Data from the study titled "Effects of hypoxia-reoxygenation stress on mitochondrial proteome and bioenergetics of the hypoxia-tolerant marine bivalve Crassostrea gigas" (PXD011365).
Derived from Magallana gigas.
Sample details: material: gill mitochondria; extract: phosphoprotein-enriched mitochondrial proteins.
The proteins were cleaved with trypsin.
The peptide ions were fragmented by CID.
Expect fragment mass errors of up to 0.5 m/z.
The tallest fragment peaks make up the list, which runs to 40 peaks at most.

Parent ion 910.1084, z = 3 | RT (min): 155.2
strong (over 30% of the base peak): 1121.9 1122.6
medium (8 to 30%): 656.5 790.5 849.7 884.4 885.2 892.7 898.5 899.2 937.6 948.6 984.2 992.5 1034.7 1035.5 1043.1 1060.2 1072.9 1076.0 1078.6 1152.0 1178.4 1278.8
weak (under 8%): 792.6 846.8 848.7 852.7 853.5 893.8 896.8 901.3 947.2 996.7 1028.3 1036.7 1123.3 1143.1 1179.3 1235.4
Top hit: ATSNIC(pam)TAQALLANMSAMYAVYHGR, 40%; else anything else, 60%
Fragment annotation:
y20++: 1121.9
y19++: 1034.7
y18++: 984.2
y21++: 1178.4
y17++: 948.6
y16++: 884.4
b13-H2O++ or y18+++: 656.5
y23++: 1278.8
y22++: 1235.4
y14++: 792.6